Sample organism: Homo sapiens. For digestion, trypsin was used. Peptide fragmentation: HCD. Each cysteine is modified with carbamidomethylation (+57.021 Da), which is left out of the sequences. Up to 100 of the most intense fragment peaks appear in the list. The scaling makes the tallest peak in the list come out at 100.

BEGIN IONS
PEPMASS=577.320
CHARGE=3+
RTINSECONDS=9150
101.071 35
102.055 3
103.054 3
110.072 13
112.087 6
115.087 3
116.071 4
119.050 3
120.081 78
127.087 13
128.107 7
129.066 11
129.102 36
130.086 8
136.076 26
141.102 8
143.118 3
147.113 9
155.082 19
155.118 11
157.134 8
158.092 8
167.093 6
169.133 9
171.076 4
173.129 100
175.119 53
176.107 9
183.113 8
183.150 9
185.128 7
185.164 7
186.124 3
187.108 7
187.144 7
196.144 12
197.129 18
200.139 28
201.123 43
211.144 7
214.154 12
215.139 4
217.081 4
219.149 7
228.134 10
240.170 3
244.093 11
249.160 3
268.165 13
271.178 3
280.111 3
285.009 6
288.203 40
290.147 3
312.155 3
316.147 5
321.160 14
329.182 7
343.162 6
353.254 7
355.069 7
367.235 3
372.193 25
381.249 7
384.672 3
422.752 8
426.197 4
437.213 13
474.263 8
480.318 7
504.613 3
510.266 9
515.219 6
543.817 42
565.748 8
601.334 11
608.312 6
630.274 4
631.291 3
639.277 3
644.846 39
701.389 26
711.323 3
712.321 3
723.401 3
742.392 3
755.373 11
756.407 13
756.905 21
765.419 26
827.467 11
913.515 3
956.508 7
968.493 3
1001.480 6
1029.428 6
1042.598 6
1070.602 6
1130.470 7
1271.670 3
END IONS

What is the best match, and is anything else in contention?
TVQISDLETLRGELR 99%

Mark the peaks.
101.071	imm Q
102.055	imm E
112.087	imm R-NH3
158.092	y1-NH3
173.129	a2
175.119	y1
183.113	b2-H2O
187.144	TL-CO internal
197.129	TL-H2O internal
200.139	VQ-CO internal
201.123	b2
215.139	TL internal
228.134	VQ internal
271.178	y2-NH3
288.203	y2
312.155	b3-NH3
329.182	b3
422.752	y7^2+
474.263	y4
543.817	y9^2+
601.334	y10^2+
644.846	y11^2+
701.389	y12^2+
756.407	y13-H2O^2+
756.905	y13-NH3^2+
765.419	y13^2+
827.467	y7-NH3
956.508	y8-NH3
1271.670	y11-NH3